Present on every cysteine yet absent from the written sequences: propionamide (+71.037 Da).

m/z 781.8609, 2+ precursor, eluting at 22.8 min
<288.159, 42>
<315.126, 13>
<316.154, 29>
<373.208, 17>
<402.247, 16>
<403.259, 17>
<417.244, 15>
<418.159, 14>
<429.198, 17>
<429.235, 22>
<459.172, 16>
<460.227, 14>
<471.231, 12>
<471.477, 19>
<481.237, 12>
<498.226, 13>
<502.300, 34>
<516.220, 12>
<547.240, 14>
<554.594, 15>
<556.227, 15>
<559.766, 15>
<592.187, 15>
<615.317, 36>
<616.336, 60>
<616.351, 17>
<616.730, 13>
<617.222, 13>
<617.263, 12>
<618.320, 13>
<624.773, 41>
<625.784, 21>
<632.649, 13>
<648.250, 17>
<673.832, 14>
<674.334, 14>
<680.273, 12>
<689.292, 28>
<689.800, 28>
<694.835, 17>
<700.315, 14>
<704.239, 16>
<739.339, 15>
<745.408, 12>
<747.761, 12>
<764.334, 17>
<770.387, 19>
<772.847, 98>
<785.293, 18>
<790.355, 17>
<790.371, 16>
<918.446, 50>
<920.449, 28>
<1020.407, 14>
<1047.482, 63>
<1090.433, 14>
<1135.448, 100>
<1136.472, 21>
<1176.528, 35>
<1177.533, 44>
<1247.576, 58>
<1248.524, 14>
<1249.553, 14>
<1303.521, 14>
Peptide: TDVAEECQNNQLK
How sure: 99%
Alternatives: none close
Mods: only the fixed ones; Chemical formula: C62H103N19O26S; Monoisotopic mass: 1561.7042 Da; Matched intensity: 39%; Bonds covered: 8 of 12; From protein: 1-phosphatidylinositol 4,5-bisphosphate phosphodiesterase beta-1 (PLCB1, Q9NQ66); Location: 1043-1055; Protein's organism: Homo sapiens; Observed mass: 1561.707 Da; Termini: one end was not made by the enzyme; Order not shown by the fragments: T1-D2, C7-Q8, N10-Q11, L12-K13
What each peak is: 772.847: precursor-H2O²⁺; 1047.482: y8; 616.336: y5; 1247.576: y10; 918.446: y7; 1177.533: y9 13C; 288.159: a3; 1176.528: y9; 502.300: y4; 316.154: b3; 429.198: int. VAEE; 1303.521: b11; 673.832: y11²⁺; 674.334: y11²⁺ 13C; 498.226: b5-H2O

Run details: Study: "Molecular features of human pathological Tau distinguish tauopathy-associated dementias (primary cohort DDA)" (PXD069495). This sample is of Homo sapiens origin. The sample: material: cerebral cortex; clinical group: Alzheimer disease; extract: sarkosyl-insoluble fraction. Protease used: trypsin. Acquisition was done on timsTOF Pro.